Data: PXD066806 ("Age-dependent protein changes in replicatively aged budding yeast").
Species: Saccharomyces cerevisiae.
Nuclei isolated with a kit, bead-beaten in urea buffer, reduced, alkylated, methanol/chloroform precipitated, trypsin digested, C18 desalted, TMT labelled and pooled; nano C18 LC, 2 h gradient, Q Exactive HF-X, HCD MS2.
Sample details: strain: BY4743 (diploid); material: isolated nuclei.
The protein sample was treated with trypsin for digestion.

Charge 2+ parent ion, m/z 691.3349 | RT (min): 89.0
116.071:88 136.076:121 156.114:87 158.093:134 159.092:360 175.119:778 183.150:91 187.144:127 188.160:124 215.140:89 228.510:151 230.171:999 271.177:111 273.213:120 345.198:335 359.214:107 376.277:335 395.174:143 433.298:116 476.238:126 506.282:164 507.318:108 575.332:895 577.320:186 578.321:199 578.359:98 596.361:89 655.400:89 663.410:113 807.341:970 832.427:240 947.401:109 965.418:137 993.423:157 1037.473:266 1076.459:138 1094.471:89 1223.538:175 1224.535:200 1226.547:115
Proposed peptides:
* (+229.16)-DMTDDWTIR (prob. 99%)
Mods: a TMT 6/10/11-plex tag on the N-terminus; Chemical formula: C56[13C]4H93N14[15N]O20S; Mass error: +0.4 ppm; Bonds covered: 6 of 8; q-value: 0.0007; Species: Saccharomyces cerevisiae; Termini: one end was not made by the enzyme
Identified fragments:
cleaved tag	230.171
b5	807.341
y4	575.332
y1	175.119
imm(W)	159.092
b1	345.198
y8	1037.473
b6	993.423
b7-H2O	1076.459
y1-NH3	158.093
internal TI-CO	187.144
b2	476.238
y2-NH3	271.177
b7	1094.471
internal TI	215.140